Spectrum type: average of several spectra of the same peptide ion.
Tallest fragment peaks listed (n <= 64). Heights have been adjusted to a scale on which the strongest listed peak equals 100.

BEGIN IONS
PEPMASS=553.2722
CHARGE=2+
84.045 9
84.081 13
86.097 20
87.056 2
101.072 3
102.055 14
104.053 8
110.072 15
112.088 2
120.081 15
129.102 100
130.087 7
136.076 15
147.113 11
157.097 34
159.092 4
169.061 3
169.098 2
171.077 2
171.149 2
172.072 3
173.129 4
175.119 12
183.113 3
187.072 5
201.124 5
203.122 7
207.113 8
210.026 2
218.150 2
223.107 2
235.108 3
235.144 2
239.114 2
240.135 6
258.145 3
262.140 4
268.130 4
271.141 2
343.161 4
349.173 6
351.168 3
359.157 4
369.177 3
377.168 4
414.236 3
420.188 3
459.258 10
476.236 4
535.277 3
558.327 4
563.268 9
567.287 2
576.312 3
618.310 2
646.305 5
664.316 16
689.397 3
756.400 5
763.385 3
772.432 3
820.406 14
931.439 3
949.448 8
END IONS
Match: GVEGVTSVS[Formyl]DK (95%)
Modified residues: formylation on S9; Formula: C45H76N12O20; Protein: Osmotically-inducible protein Y (osmY, P0AFH8); Location: 108-118
Assigned peaks: 147.113 (y1), 262.140 (y2), 377.168 (y3), 476.236 (y4), 563.268 (y5), 664.316 (y6), 763.385 (y7), 820.406 (y8), 949.448 (y9), 157.097 (b2), 343.161 (b4), 130.087 (y1-NH3), 359.157 (y3-H2O), 646.305 (y6-H2O), 931.439 (y9-H2O), 268.130 (b3-H2O), 129.102 (a2), 258.145 (a3), 169.061 (internal EG-H2O), 173.129 (internal VT-CO), 183.113 (internal VT-H2O), 187.072 (internal EG), 201.124 (internal VT), 84.045 (imm. E-H2O), 84.081 (imm. K-NH3), 102.055 (imm. E)

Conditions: The analysed material came from Escherichia coli. Fragmentation was carried out by HCD.